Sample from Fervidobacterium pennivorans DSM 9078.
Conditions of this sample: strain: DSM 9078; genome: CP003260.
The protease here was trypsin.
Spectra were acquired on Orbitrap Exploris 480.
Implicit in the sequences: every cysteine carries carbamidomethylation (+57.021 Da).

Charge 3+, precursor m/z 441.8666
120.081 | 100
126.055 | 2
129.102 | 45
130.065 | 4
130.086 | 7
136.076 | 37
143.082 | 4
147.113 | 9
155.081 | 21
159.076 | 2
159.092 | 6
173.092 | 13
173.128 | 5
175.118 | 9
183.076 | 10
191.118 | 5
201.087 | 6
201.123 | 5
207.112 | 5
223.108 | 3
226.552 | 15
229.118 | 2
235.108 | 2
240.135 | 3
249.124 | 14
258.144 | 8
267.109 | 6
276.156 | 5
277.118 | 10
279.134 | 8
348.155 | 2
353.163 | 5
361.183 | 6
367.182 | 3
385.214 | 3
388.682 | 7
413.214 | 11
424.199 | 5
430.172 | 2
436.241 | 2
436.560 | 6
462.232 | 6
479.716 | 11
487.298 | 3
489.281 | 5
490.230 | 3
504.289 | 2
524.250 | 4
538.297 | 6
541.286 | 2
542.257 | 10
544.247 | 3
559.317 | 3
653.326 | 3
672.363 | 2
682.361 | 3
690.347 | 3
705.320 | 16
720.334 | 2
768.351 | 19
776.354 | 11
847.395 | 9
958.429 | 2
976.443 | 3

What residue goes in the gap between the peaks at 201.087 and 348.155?
The spacing of 147.068 matches phenylalanine (F), whose residue mass is 147.068.

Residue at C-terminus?
Lysine, symbol K.

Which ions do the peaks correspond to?
y1 147.113 | y2 276.156 | y3 413.214 | y3^2 207.112 | y4 542.257 | y5 705.320 | y5^2 353.163 | y6 776.354 | y6^2 388.682 | y7 847.395 | y7^2 424.199 | y8 976.443 | b2 201.087 | b3 348.155 | y1-H2O 129.102 | y1-NH3 130.086 | y2-H2O 258.144 | y4-H2O 524.250 | y8-H2O 958.429 | y8-H2O^2 479.716 | b2-H2O 183.076 | a2 173.092 | int(AA) 143.082 | int(AY) 235.108 | int(FE-CO) 249.124 | int(EH) 267.109 | int(FE) 277.118 | int(YEH) 430.172 | F immonium 120.081 | Y immonium 136.076

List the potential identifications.
EAFEAAYEHEK
Estimated confidence: 99%
Other candidates: none

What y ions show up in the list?
y1, y2, y3, y4, y5, y6, y7 and y8.

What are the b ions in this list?
b2 and b3.

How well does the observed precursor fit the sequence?
Error in ppm: +0.1 (calculated m/z 441.8666).

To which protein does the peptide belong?
Ferritin (Ferpe_0764, H9UBI8), residues 84 to 94.